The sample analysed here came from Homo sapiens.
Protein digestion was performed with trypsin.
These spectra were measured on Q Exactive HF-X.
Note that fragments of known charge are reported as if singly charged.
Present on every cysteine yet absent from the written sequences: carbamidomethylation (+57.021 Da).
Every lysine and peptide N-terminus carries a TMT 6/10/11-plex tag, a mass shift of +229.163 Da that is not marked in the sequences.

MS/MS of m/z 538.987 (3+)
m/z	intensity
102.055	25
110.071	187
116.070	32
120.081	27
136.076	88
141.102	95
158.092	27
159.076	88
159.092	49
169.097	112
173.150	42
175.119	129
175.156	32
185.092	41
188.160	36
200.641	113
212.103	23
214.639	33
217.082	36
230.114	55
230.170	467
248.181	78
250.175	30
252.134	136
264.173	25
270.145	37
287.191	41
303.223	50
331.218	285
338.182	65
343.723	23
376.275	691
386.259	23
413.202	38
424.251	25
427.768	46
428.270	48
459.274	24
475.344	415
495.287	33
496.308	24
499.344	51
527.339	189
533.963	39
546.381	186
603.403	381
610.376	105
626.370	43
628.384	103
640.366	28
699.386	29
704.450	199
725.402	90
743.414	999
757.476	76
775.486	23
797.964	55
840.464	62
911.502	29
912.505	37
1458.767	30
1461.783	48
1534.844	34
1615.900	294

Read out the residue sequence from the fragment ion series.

For precursor m/z 538.987 and charge 3+: neutral mass 1613.939 Da.

y ions: C-terminus first, starting mass water plus a proton (19.018):
y1 376.275: +357.257 = K(+229.16)
y2 475.344: +99.069 = V
y3 546.381: +71.037 = A
y4 603.403: +57.022 = G
y5 704.450: +101.047 = T
y6 775.486: +71.036 = A
Gap between the last y ion and the whole peptide (MH+): 839.46 = a gap, left open

b series from the N-terminal end, starting value H+ (1.007):
b1 331.218: +330.211 = T with the terminal +229.16
b2 428.270: +97.052 = P
b3 527.339: +99.069 = V
b4 628.384: +101.045 = T
b5 743.414: +115.030 = D
b6 840.464: +97.050 = P
b7 911.502: +71.038 = A

Matched peptide: TPVTDPATGAVK. Calculated mass: 1613.939 Da.

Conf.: high
Explained peaks:
141.102 → internal PA-CO
159.076 → internal TG
169.097 → internal PA
212.103 → internal ATG-H2O
217.082 → internal TD
230.114 → internal ATG
230.170 → whole tag
252.134 → internal PAT-H2O
270.145 → internal PAT
303.223 → a1+
331.218 → b1+
343.723 → y5-H2O++
376.275 → y1+
413.202 → internal PVTD
427.768 → y7-H2O++
428.270 → b2+
475.344 → y2+
499.344 → a3+
527.339 → b3+
546.381 → y3+
603.403 → y4+
610.376 → b4-H2O+
628.384 → b4+
704.450 → y5+
725.402 → b5-H2O+
743.414 → b5+
757.476 → y6-H2O+
775.486 → y6+
840.464 → b6+
911.502 → b7+